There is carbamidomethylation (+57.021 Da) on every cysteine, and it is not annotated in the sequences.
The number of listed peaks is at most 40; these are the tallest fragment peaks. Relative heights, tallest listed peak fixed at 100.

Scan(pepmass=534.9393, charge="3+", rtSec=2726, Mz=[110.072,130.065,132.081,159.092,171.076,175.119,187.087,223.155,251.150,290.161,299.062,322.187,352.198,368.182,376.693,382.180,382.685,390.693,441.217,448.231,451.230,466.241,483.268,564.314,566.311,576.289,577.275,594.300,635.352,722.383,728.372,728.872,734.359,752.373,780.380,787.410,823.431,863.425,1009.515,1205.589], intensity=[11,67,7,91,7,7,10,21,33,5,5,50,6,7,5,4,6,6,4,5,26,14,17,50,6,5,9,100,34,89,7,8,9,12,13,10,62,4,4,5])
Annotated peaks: 175.12 [y_1], 322.19 [y_2], 451.23 [y_3], 564.31 [y_4], 635.35 [y_5], 722.38 [y_6], 823.43 [y_7], 1009.52 [y_8], 251.15 [b_2], 352.20 [b_3], 466.24 [b_4], 594.30 [b_5], 780.38 [b_6], 390.69 [b_6(2+)], 441.22 [b_7(2+)], 448.23 [b_4-H2O], 576.29 [b_5-H2O], 577.28 [b_5-NH3], 382.18 [b_6-NH3(2+)], 223.16 [a_2], 110.07 [immonium H], 159.09 [immonium W]
Potential peptides:
1. HITNQWTSALEFR (0.99)
Mods: none
Elemental formula: C72H107N21O21
Calculated mass: 1601.7950 Da
Matched intensity: 77%
Source protein: Mitochondrial disaggregase (CLPB, Q9H078)
Residues: 225-237
Order not shown by the fragments: H1-I2

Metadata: Material from Homo sapiens was analysed. Cleavage enzyme: trypsin. Ion dissociation was performed by HCD.